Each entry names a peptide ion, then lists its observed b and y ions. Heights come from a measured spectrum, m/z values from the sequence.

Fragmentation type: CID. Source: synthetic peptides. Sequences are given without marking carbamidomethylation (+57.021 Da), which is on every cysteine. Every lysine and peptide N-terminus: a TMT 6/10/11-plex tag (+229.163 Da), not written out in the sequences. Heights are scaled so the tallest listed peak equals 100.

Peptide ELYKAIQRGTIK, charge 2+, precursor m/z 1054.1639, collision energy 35
1749.1151=8(y11) 1732.0521=17(b11) 1636.0310=10(y10) 1618.9681=5(b10) 1517.9204=2(b9) 1472.9677=7(y9)
1460.8989=9(b8) 1304.7979=9(b7) 1176.7393=17(b6) 1115.7098=24(y8) 1063.6552=11(b5) 1044.6727=36(y7)
992.6181=24(b4) 931.5886=13(y6) 875.0612=100(y11++) 866.5297=35(b11++) 818.5192=13(y10++) 809.9877=16(b10++)
803.5300=10(y5) 759.4639=3(b9++) 736.9875=5(y9++) 730.9531=7(b8++) 652.9026=2(b7++) 647.4290=14(y4)
635.3602=6(b3) 590.4075=3(y3) 489.3598=5(y2) 472.2969=6(b2) 376.2757=15(y1) 359.2128=6(b1)

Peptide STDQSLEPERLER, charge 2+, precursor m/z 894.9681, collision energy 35
1614.8173=32(b12) 1485.7747=2(b11) 1472.7340=4(y12) 1372.6906=2(b10) 1371.6863=2(y11) 1256.6593=60(y10)
1216.5895=26(b9) 1128.6007=5(y9) 1041.5687=2(y8) 990.4941=72(b7) 928.4847=5(y7) 861.4515=14(b6)
807.9122=46(b12++) 799.4421=59(y6) 748.3675=8(b5) 743.3910=5(b11++) 736.8706=4(y12++) 702.3893=2(y5)
686.8489=5(b10++) 661.3354=5(b4) 628.8333=32(y10++) 573.3467=14(y4) 564.8040=1(y9++) 533.2769=100(b3)
418.2499=4(b2) 417.2456=7(y3) 400.2247=4(y6++) 317.2022=4(b1)

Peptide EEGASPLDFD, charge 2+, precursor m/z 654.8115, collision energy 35
1028.5098=75(b8) 950.4102=3(y9) 913.4828=24(b7) 821.3676=3(y8) 800.3987=1(b6) 703.3460=100(b5)
693.3090=18(y6) 616.3140=34(b4) 606.2770=70(y5) 545.2769=1(b3) 509.2242=1(y4) 488.2554=6(b2)
396.1401=7(y3) 359.2128=3(b1) 281.1132=20(y2)

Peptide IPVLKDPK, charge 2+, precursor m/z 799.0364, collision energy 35
1254.8186=35(y7) 1124.7444=99(b6) 1058.6974=1(y5) 1009.7174=3(b5) 945.6133=2(y4) 652.4595=3(b4)
627.9129=35(y7++) 588.3555=2(y3) 562.8758=17(b6++) 539.3754=1(b3) 529.8524=1(y5++) 473.3285=100(y2)
376.2757=3(y1) 343.2543=13(b1)

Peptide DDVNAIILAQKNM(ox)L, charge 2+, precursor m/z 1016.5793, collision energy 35
1572.9344=14(y12) 1288.7860=29(y9) 1282.7205=14(b10) 1175.7019=43(y8) 1154.6619=29(b9) 1083.6248=57(b8)
1062.6179=43(y7) 970.5406=86(b7) 951.0320=43(b13++) 949.5338=57(y6) 878.4967=29(y5) 877.5143=71(b12++)
857.4566=100(b6) 820.4928=57(b11++) 744.3726=57(b5) 673.3354=29(b4) 559.2925=14(b3) 460.2241=57(b2)

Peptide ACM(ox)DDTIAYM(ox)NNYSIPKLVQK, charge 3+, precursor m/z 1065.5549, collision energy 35
1533.9769=6(y9) 1433.5948=6(b10) 1370.9136=17(y8) 1346.1653=6(b19++) 1286.5594=17(b9) 1283.8815=11(y7)
1240.0890=6(b17++) 1236.6823=11(y17++) 1179.1688=28(y16++) 1170.7975=100(y6) 1123.4961=22(b8) 1052.4590=11(b7)
1036.5844=6(y13++) 955.0527=6(y12++) 939.3749=11(b6) 881.5350=17(y11++) 838.3273=17(b5) 824.5135=6(y10++)
767.4921=11(y9++) 723.3003=11(b4) 716.4868=6(y4) 685.9604=11(y8++) 642.4444=11(y7++) 603.4027=11(y3)
585.9023=61(y6++) 504.3343=11(y2) 376.2757=11(y1)

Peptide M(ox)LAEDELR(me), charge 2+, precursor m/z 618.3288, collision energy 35
1047.5229=17(b7) 934.4389=81(b6) 859.4520=17(y7) 805.3963=51(b5) 746.3679=13(y6) 690.3694=11(b4)
675.3308=4(y5) 561.3268=4(b3) 546.2882=14(y4) 490.2897=4(b2) 431.2613=67(y3) 377.2056=8(b1)
302.2187=100(y2) 189.1346=10(y1)